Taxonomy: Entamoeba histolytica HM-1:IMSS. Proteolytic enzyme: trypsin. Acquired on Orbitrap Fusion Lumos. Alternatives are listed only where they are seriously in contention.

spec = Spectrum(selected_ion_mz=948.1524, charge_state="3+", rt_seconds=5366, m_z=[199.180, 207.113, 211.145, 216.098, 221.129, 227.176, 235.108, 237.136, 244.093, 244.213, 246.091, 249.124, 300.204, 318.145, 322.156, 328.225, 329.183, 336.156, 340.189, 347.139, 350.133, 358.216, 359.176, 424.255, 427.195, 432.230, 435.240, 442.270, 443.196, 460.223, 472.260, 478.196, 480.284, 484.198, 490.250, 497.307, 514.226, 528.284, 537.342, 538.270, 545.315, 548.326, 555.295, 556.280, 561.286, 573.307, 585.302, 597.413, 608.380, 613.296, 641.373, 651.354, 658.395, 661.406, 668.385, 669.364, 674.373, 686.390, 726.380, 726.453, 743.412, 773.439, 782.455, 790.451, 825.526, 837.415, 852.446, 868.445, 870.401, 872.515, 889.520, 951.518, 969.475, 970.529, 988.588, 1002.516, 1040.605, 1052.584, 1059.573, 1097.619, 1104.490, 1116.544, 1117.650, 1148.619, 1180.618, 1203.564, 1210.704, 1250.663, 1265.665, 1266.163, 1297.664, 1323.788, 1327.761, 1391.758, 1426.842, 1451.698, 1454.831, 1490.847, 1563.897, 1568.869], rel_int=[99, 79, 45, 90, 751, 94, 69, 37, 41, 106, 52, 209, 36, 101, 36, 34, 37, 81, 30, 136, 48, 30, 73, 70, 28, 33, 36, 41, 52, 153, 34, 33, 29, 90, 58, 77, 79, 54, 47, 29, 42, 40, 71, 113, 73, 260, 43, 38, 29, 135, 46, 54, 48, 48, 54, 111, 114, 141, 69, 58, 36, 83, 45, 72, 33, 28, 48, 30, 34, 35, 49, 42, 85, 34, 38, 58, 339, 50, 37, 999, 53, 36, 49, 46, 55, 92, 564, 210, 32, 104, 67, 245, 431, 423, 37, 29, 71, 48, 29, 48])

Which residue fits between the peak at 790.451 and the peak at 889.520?
A difference of 99.069 is observed; it matches valine (V), residue mass 99.068.

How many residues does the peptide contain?
Residue count: 24.

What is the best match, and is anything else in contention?
TFSFDQISSTTHVPIEYVEILIM[+15.9949]R
Estimated probability: 0.99

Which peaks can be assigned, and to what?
{"y2": 322.156, "y3": 435.240, "y4": 548.326, "y5": 661.406, "y6": 790.451, "y7": 889.520, "y8": 1052.584, "y11": 1391.758, "y12": 1490.847, "y20(2+)": 1180.618, "y22(2+)": 1297.664, "b2": 249.124, "b3": 336.156, "b13": 1451.698, "y5-CH4SO": 597.413, "y6-CH4SO": 726.453, "y7-CH4SO": 825.526, "y8-CH4SO": 988.588, "y11-CH4SO": 1327.761, "y12-CH4SO": 1426.842, "y13-CH4SO": 1563.897, "y20-CH4SO(2+)": 1148.619, "y22-CH4SO(2+)": 1265.665, "b3-H2O": 318.145, "a2": 221.129, "int QIS": 329.183, "int PIE": 340.189, "int SFD": 350.133, "int STTH": 427.195, "int SFDQ": 478.196}
Another precursor seems to contribute: LLTNMLIGPAVVLADEVK, charge 2, m/z 948.55; its peaks: b2 227.176, b3 328.225, b4 442.270, y4 490.250, y5 561.286, b5 573.307, y6 674.373, b6 686.390, y7 773.439, y8 872.515, y10 1040.605, y11 1097.619, y12 1210.704, y13 1323.788, y14 1454.831, y15 1568.869